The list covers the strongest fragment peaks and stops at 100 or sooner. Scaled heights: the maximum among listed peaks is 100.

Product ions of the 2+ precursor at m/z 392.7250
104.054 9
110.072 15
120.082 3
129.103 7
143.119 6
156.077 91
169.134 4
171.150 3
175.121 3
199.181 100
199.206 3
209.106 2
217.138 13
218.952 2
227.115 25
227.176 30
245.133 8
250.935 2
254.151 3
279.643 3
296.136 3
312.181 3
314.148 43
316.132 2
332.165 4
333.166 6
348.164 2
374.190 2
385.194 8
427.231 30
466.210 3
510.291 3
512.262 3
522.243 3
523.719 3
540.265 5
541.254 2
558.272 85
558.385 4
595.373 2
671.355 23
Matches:
1) LLMLSAH | firm
Mods: none
Share of listed intensity explained: 86%
Cleavages seen: 6 of 6
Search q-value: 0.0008
Source protein: DNA-directed RNA polymerase subunit beta' (rpoC, A0A1M6LZ86)
Neutral mass: 783.435 Da
Termini: one end was not made by the enzyme
Residues whose order the peaks leave open: none
Fragment assignments: 156.077 is y1 | 227.115 is y2 | 314.148 is y3 | 427.231 is y4 | 558.272 is y5 | 279.643 is y5++ | 671.355 is y6 | 227.176 is b2 | 209.106 is y2-H2O | 296.136 is y3-H2O | 540.265 is y5-H2O | 199.181 is a2 | 217.138 is internal LM-CO | 245.133 is internal LM | 332.165 is internal MLS | 104.054 is immonium M | 110.072 is immonium H

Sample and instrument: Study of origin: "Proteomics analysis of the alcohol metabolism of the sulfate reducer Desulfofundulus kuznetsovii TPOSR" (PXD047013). Derived from Desulfofundulus sp. TPOSR. Conditions of this sample: strain: TPOSR (DSM 110707); genome: GCF_011393055.1; material: cells; treatment: lactate (20 mM) as electron donor; time: mid-exponential phase. Proteins were subjected to digestion with trypsin. Data were collected with HCD fragmentation on Orbitrap Exploris 480.